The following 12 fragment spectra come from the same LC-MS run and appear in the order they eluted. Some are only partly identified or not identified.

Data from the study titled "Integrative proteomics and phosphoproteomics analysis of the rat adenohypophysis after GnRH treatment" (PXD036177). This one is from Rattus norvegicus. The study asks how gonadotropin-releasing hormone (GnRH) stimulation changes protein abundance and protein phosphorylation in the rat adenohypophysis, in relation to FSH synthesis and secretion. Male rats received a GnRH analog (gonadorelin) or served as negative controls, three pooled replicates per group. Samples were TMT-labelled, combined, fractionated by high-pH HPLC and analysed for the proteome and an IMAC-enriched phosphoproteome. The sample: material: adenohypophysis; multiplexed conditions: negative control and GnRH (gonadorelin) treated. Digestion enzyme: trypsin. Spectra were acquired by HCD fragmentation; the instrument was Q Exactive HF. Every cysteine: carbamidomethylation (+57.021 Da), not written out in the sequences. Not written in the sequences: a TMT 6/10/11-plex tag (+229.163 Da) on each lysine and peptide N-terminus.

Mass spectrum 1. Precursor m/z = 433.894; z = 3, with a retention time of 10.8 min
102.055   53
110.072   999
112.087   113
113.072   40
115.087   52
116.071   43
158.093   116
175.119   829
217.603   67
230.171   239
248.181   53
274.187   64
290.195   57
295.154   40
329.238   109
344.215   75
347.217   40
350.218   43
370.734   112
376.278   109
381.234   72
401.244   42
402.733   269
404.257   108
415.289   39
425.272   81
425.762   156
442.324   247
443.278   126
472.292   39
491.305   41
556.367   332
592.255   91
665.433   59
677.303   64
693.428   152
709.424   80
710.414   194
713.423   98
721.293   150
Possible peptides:
  VIHECQQ[+0.9840]R, probability 65%
  VIHECQ[+0.9840]QR, probability 30%
Peak labels under the best match: 102.06: immonium E, 110.07: immonium H, 112.09: immonium R-NH3, 158.09: y(1)-NH3, 175.12: y(1), 230.17: whole tag, 290.20: b(3) 2+, 329.24: b(1), 442.32: b(2), 592.26: y(4), 721.29: y(5)

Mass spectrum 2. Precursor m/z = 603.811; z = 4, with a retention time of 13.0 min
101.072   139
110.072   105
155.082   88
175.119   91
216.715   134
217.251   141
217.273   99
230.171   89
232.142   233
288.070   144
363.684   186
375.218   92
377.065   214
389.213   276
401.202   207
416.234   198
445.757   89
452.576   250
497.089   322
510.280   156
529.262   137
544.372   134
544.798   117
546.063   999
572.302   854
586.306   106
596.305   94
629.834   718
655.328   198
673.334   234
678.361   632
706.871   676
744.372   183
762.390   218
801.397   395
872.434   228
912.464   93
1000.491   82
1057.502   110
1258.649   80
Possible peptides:
  GEP[+15.9949]GSAGAQGPP[+15.9949]GPSGEEGKR, probability 70%
  something else, probability 30%
Peak labels: 101.07: immonium Q, 155.08: int GP, 175.12: y(1), 230.17: whole tag, 416.23: b(2), 452.58: y(11) 3+, 544.80: y(8) 2+, 586.31: b(4), 629.83: y(10) 2+, 655.33: b(5)-H2O, 673.33: b(5), 678.36: y(11) 2+, 706.87: y(12) 2+, 744.37: b(6), 762.39: y(13)-NH3 2+, 801.40: b(7), 872.43: b(8), 1000.49: b(9), 1057.50: b(10), 1258.65: y(10)

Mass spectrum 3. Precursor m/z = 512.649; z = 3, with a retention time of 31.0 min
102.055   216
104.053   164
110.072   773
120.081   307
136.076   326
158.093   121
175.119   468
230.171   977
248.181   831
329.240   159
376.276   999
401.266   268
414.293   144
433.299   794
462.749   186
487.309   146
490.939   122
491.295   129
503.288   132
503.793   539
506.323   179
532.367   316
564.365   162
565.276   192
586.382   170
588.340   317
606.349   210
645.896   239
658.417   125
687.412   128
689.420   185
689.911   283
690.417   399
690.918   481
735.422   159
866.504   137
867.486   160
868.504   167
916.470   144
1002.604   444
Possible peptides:
  KVN[+0.9840]LGVGAYR, probability 35%
  something else, probability 65%
Peak labels: 136.08: immonium Y, 158.09: y(1)-NH3, 175.12: y(1), 230.17: whole tag, 401.27: b(3) 2+, 564.37: b(7) 2+, 735.42: y(7)

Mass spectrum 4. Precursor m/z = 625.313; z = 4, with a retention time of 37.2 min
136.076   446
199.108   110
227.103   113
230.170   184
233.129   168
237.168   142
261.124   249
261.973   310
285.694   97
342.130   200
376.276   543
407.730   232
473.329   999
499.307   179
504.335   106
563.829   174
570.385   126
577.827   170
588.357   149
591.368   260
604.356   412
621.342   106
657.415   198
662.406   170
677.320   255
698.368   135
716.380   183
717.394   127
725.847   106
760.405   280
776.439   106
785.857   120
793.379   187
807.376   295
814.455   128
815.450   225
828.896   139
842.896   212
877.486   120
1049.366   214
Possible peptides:
  EQGATVLCGGEPYAPEDPK with a sodium ion in place of a proton (+21.982 Da) (unlocalised), probability 90%
Source protein: 4-trimethylaminobutyraldehyde dehydrogenase (Aldh9a1, Q9JLJ3)
Peak labels: 136.08: immonium Y, 199.11: int PE-CO, 227.10: int PE, 230.17: whole tag, 233.13: int PY-CO, 237.17: y(2) 2+, 261.12: int PY, 342.13: int PED, 376.28: y(1), 407.73: y(5) 2+, 473.33: y(2), 588.36: y(3), 698.37: b(5)-H2O, 716.38: b(5), 717.39: y(4), 785.86: y(12) 2+, 814.46: y(5), 815.45: b(6)

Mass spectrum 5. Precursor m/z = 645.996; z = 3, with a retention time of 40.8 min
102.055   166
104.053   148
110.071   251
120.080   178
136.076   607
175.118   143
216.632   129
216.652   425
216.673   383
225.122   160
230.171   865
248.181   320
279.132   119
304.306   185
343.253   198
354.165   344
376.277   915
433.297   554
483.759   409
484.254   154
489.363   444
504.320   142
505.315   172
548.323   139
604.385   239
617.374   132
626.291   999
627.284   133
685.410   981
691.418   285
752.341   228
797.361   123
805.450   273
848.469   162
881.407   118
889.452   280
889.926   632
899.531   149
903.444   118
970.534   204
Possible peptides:
  IINDYYPEEDGK with a sodium ion in place of a proton (+21.982 Da); the site is not settled, probability 90%
Source protein: Eukaryotic translation initiation factor 3 subunit B (Eif3b, Q4G061)
Peak labels: 102.06: immonium E, 136.08: immonium Y, 230.17: whole tag, 343.25: b(1), 376.28: y(1), 433.30: y(2), 548.32: y(3), 626.29: y(8) 2+, 685.41: b(4), 797.36: y(11) 2+, 848.47: b(5)

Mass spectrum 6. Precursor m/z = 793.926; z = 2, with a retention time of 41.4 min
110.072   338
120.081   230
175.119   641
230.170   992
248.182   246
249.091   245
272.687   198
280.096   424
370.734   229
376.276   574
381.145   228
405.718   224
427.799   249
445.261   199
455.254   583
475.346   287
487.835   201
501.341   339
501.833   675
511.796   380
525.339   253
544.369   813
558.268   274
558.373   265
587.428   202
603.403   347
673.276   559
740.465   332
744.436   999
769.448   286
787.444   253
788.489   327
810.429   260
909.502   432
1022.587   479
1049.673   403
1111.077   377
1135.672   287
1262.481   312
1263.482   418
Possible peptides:
  HNLSEVLLATM[+15.9949]N, probability 99%
Formula: C65[13C]4H116N17[15N]O22S
Theoretical neutral mass: 1585.8337 Da
Intensity explained: 29%
Source protein: Nuclear pore complex protein Nup93 (Nup93, Q66HC5)
Peak labels: 110.07: immonium H, 230.17: whole tag, 280.10: y(2), 381.15: y(3), 455.25: b(6) 2+, 511.80: b(7) 2+, 810.43: b(5), 909.50: b(6), 1022.59: b(7), 1135.67: b(8)

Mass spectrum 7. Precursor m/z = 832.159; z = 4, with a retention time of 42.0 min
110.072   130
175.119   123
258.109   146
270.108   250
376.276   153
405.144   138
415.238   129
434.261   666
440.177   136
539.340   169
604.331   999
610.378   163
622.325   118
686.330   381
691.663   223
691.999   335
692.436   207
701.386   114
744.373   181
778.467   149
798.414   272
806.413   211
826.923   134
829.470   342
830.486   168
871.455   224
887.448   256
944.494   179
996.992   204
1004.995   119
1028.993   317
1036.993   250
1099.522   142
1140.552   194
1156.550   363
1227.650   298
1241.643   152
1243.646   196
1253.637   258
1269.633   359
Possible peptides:
  GFP[+15.9949]GPP[+15.9949]GP[+15.9949]DGLP[+15.9949]GSM[+15.9949]GPP[+15.9949]GTPSVDHGFLVTR, probability 25%
  GFP[+15.9949]GPP[+15.9949]GPDGLP[+15.9949]GSM[+15.9949]GPP[+15.9949]GTP[+15.9949]SVDHGFLVTR, probability 10%
  something else, probability 65%
Peak labels under the best match: 110.07: immonium H, 175.12: y(1), 258.11: int P[+15.9949]GS, 405.14: int P[+15.9949]GSM[+15.9949], 415.24: y(7) 2+, 434.26: b(2), 604.33: b(4), 686.33: y(20) 3+, 701.39: b(5), 798.41: y(15) 2+, 826.92: y(16) 2+, 829.47: y(7), 871.46: b(7), 944.49: y(8), 996.99: y(20)-CH4SO 2+, 1028.99: y(20) 2+, 1099.52: b(9), 1156.55: b(10), 1227.65: y(11), 1241.64: a(11), 1269.63: b(11)

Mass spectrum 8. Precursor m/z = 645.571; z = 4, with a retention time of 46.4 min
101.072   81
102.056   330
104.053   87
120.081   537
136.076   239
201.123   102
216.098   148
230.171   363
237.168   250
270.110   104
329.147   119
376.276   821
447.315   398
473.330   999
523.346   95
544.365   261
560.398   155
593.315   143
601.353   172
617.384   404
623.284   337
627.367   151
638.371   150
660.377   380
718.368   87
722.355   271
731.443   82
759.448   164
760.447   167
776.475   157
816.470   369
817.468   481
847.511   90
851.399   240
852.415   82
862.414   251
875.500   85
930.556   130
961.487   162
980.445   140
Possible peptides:
  YDDVEEAN[+0.9840]YFQQASELAK, probability 60%
  YDDVEEANYFQ[+0.9840]QASELAK, probability 15%
  YDDVEEANYFQQ[+0.9840]ASELAK, probability 15%
Source protein: NADH-ubiquinone oxidoreductase 75 kDa subunit, mitochondrial (Ndufs1, Q66HF1)
Peak labels under the best match: 101.07: immonium Q, 102.06: immonium E, 120.08: immonium F, 136.08: immonium Y, 230.17: whole tag, 376.28: y(1), 447.32: y(2), 560.40: y(3), 623.28: b(3), 722.36: b(4), 759.45: y(5)-NH3, 776.48: y(5), 847.51: y(6), 851.40: b(5), 980.45: b(6)

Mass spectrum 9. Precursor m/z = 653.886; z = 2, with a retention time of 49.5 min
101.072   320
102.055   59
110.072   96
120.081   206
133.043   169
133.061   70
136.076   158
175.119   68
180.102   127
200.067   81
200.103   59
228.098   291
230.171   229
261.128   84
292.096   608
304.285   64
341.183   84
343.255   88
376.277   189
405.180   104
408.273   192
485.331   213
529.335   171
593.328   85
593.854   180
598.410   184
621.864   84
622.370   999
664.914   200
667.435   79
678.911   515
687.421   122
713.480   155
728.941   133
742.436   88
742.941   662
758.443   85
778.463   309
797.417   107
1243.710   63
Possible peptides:
  LLGTVIQYGN, probability 30%
  something else, probability 70%
Peak labels: 101.07: immonium Q, 133.06: y(1), 136.08: immonium Y, 230.17: whole tag, 343.26: b(1), 713.48: b(5)

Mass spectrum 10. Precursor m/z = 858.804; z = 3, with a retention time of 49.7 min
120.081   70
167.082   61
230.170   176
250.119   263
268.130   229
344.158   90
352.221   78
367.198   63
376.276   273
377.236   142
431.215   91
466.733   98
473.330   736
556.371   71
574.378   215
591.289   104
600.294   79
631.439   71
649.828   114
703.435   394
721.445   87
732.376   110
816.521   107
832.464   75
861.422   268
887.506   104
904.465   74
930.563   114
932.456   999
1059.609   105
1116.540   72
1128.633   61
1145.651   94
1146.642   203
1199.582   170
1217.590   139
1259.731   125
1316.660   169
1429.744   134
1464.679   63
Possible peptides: unassigned

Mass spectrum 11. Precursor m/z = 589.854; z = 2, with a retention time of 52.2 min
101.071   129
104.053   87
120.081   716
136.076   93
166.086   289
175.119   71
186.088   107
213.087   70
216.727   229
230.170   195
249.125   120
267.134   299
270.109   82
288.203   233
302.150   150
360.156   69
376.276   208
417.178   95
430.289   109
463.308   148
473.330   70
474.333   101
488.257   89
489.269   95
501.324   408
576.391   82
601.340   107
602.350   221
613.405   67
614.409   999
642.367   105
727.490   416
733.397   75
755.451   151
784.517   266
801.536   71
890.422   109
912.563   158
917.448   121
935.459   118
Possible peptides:
  SLALLGQTF, probability 99%
Formula: C52[13C]4H92N11[15N]O15
Theoretical neutral mass: 1177.6910 Da
Intensity explained: 58%
Source protein: Splicing factor, arginine/serine-rich 14 (Predicted) (Sugp2, A6KA71)
Peak labels: 101.07: immonium Q, 120.08: immonium F, 166.09: y(1), 186.09: int GQ, 230.17: whole tag, 249.13: y(2)-H2O, 267.13: y(2), 430.29: b(2), 473.33: a(3), 501.32: b(3), 614.41: b(4), 727.49: b(5), 784.52: b(6), 912.56: b(7)

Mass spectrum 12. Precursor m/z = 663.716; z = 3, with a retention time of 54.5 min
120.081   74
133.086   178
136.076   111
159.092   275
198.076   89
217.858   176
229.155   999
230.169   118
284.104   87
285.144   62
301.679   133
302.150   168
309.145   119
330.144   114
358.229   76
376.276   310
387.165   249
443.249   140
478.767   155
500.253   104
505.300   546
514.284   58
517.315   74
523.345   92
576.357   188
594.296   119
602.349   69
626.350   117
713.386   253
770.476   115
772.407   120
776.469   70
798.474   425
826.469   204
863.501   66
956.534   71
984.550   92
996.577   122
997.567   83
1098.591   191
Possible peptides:
  DDGAAILAAVSSIAQ[+0.9840]K, probability 85%
  something else, probability 15%
Formula: C81[13C]8H151N19[15N]2O29
Theoretical neutral mass: 1988.1196 Da
Intensity explained: 15%
Source protein: NADH-ubiquinone oxidoreductase 75 kDa subunit, mitochondrial (Ndufs1, Q66HF1)
Peak labels: 230.17: whole tag, 376.28: y(1), 517.32: y(8) 2+, 576.36: y(3), 772.41: b(6), 776.47: y(5), 863.50: y(6), 956.53: b(8)